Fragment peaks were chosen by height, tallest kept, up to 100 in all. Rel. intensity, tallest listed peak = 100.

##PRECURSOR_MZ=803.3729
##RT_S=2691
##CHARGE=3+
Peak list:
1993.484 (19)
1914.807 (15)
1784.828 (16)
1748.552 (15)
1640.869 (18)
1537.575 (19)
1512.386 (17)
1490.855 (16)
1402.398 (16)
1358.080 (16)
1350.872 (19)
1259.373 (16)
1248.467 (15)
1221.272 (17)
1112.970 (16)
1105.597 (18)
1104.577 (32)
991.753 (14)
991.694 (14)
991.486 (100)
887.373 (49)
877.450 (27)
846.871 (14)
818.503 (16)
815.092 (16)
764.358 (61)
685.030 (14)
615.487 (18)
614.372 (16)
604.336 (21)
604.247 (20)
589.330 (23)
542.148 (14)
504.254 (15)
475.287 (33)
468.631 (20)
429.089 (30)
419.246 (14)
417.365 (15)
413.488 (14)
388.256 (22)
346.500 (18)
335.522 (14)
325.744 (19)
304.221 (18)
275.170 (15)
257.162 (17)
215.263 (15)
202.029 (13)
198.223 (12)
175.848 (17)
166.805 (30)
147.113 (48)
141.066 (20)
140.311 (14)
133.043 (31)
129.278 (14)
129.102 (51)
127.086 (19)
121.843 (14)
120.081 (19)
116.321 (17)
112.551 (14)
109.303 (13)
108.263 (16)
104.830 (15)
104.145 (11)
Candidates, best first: {"(+43.01)-GEMSRPGEVC(+57.02)SALNLC(+57.02)ESLQK": "99%"}
Modified residues: carbamylation on the N-terminus, carbamidomethylation on C10 and carbamidomethylation on C16; Elemental formula: C96H162N30O36S3; Calculated mass: 2407.0930 Da; Matched intensity: 37%; Cleavages seen: 11 of 20; Protein: Prosaposin (PSAP, P07602); Position in protein: 123-143; Species: Homo sapiens; Precursor neutral mass: 2407.097 Da; Stretches of unproven order: G1-R5, P6-E8, V9-A12
Fragment matches:
991.486  y8
764.358  y6
129.102  y1-H2O
887.373  b8
147.113  y1
475.287  y4
1104.577  y9
133.043  Imm-C(cam)
877.450  y7
388.256  y3
604.336  y5
604.247  b5
257.162  y2-H2O
275.170  y2

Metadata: The sample derives from Homo sapiens. Conditions of this sample: clinical group: histologically normal; time: adult; material: monocytes; extract: SDS-PAGE gel protein fractionation; method: gel fractionation, LTQ Orbitrap Velos; fraction: 27. The peptides come from proteins digested with trypsin. These are HCD spectra.